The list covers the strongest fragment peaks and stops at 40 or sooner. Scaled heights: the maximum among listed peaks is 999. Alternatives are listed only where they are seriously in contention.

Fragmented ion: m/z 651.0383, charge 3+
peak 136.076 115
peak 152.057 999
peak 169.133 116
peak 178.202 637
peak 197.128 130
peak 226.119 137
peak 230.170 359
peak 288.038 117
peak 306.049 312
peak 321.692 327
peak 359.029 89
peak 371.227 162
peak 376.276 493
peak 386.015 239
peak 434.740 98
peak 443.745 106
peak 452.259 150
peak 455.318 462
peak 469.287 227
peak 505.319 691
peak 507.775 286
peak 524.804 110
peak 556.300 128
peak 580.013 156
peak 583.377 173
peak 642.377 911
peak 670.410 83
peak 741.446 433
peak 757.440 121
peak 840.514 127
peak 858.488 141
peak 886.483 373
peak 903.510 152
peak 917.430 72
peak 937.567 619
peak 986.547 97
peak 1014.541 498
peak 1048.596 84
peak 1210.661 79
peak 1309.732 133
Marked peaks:
376.276,y1 +K(+229.16)
505.319,y2 +E
642.377,y3 +H
321.692,y3²⁺
741.446,y4 +V
371.227,y4²⁺
840.514,y5 +V
937.567,y6 +P
469.287,y6²⁺
455.318,b2 +K(+229.16)P
583.377,b3 +Q
670.410,b4 +S
757.440,b5 +S
886.483,b6 +E
443.745,b6²⁺
1014.541,b7 +Q
507.775,b7²⁺
556.300,b8²⁺ +P
1210.661,b9 +V
1309.732,b10 +V
1048.596,y7-NH3
524.804,y7-NH3²⁺
434.740,b6-H2O²⁺
858.488,a6
986.547,a7
169.133,internal PV-CO
197.128,internal PV
226.119,internal PQ
230.170,intact tag
Suggested sequence: K(+229.16)PQSSEQPVVHEK(+229.16)
Confidence: 90%
Alternative assignments: (+229.16)-KPQSSEQPVVHEK(+229.16) (prob. 10%)
Same sequence; the site is what is uncertain.
Monoisotopic mass: 1950.0940 Da; Error: -0.5 ppm; Share of listed intensity explained: 72%; Bonds covered: 11 of 12; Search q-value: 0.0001; Stretches of unproven order: K1-P2

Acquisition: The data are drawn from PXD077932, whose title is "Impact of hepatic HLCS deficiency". Origin (species): Mus musculus. Sample details: run type: fraction series; material: liver; genotype: Hlcs floxed; time: 24 h fasted; tmt mix: eGFP-injected control and iCre-injected Hlcs liver knockout; fraction: 19. Cleaved with trypsin. These are HCD spectra acquired on Orbitrap Fusion Lumos.